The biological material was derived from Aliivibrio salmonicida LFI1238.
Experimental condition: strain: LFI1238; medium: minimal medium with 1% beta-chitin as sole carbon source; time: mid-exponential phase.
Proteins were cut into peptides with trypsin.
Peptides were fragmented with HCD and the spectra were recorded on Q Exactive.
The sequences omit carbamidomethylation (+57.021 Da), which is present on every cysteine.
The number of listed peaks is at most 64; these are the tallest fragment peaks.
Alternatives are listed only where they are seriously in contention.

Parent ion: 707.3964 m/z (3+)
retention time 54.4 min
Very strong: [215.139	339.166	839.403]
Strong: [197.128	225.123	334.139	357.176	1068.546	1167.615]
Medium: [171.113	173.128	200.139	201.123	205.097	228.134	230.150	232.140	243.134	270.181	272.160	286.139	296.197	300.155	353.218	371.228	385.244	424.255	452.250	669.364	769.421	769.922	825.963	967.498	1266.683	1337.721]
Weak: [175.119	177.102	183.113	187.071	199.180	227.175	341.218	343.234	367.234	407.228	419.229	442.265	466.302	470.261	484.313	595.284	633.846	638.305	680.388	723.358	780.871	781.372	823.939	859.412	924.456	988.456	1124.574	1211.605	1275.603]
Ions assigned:
| m/z | ion |
|---|---|
| 175.119 | y1 +R |
| 232.140 | y2 +G |
| 595.284 | y5 +SFE |
| 839.403 | y7 +PF |
| 967.498 | y8 +K |
| 1068.546 | y9 +T |
| 1167.615 | y10 +V |
| 1266.683 | y11 +V |
| 633.846 | y11^2 |
| 1337.721 | y12 +A |
| 669.364 | y12^2 |
| 769.421 | y14^2 +TV |
| 825.963 | y15^2 +L |
| 243.134 | b2 +EL |
| 357.176 | b3 +N |
| 470.261 | b4 +I |
| 225.123 | b2-18 |
| 339.166 | b3-18 |
| 452.250 | b4-18 |
| 215.139 | a2 |
| 442.265 | a4 |
| 171.113 | int VA |
| 173.128 | int TV-28 |
| 183.113 | int TV-18 |
| 187.071 | int EG |
| 199.180 | int IL-28 |
| 200.139 | int LN-28 |
| 201.123 | int TV |
| 227.175 | int IL |
| 228.134 | int LN |
| 230.150 | int TK |
| 270.181 | int VAV |
| 272.160 | int TVA |
| 341.218 | int LNI |
| 371.228 | int TVAV |
| 385.244 | int LTVA |
| 769.922 | y14^2 13C |
Suggested sequence: ELNILTVAVVTKPFSFEGR, 99%
Elemental formula: C98H158N24O28 | Monoisotopic mass: 2119.1677 Da | Precursor error: -0.2 ppm | Share of listed intensity explained: 72% | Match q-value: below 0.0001 | Protein match: Cell division protein FtsZ (ftsZ, B6ELH1) | Location: 123-141 | Residues the ladder does not order: E1-L2, T6-V7, P13-F14, S15-E17
Probable second peptide in the scan: FGEIIDGLSSLEDFKM[Oxidation]FR, charge 3, m/z 707.35; its peaks: b2 205.097, b3 334.139, y6 859.412, y7 988.456, y10 1275.603